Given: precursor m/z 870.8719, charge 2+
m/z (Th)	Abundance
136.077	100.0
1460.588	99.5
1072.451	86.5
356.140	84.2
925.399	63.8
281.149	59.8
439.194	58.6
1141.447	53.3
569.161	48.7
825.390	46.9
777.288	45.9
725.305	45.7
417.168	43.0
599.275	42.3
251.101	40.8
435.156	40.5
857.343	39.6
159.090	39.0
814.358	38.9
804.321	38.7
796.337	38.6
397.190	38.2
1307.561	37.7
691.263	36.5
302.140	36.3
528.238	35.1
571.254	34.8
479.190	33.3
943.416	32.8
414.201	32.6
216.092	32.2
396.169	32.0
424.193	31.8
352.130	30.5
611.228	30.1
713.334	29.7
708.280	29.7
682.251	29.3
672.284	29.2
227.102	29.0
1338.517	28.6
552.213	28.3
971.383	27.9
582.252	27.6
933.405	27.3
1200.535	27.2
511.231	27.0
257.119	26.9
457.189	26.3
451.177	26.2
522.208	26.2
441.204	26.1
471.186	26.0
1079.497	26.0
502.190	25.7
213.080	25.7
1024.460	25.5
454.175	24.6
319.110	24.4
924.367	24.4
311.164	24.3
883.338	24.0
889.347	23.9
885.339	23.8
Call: TNPEETAAEESWDYV, probable, 90%
Molecular formula: C75H105N17O31
Backbone bonds with an ion: 7 of 14
Observed mass: 1739.729 Da
Assigned peaks: 136.077 is immonium Y, 159.090 is immonium W, 281.149 is y2, 396.169 is y3, 552.213 is internal SWDY, 582.252 is y4, 672.284 is b6, 725.305 is b7-H2O, 796.337 is b8-H2O, 814.358 is b8, 925.399 is b9-H2O, 943.416 is b9, 1072.451 is b10, 1141.447 is b11-H2O, 1460.588 is b13

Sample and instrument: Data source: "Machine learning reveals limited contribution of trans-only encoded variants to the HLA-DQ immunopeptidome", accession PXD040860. The sample was prepared from Homo sapiens. The samples were not digested with a protease. The instrument used was TripleTOF 5600.